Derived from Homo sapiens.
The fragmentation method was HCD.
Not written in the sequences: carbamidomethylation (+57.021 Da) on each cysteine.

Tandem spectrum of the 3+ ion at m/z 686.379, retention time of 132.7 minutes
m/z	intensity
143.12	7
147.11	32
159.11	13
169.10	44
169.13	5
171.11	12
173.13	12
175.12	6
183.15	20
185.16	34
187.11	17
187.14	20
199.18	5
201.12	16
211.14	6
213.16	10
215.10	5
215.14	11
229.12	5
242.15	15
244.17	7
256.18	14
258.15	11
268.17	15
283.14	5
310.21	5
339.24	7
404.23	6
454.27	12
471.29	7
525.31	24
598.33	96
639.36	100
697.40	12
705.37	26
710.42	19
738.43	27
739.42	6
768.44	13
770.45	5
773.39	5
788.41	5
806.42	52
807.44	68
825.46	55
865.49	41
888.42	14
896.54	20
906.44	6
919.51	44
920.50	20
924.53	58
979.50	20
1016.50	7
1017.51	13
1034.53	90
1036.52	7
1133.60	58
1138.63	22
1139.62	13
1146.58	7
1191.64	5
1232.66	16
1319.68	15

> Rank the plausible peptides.
RVPTANVSVVDLTCRLEK - almost certain, 99%

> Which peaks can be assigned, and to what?
y1 (147.11); y5 (705.37); y6 (806.42); y7 (919.51); y8 (1034.53); y9 (1133.60); y10 (1232.66); b2 (256.18); b4 (454.27); b5 (525.31); b6 (639.36); b7 (738.43); b8 (825.46); b9 (924.53); b11 (1138.63); y2-H2O (258.15); y6-H2O (788.41); y8-H2O (1016.50); y8-NH3 (1017.51); b8-H2O (807.44); b8-H2O²⁺ (404.23); int. VS-CO (159.11); int. VS-H2O (169.10); int. VS (187.11); int. LT-CO (187.14); int. DL-CO (201.12); int. VD (215.10); int. LT (215.14); int. DL (229.12)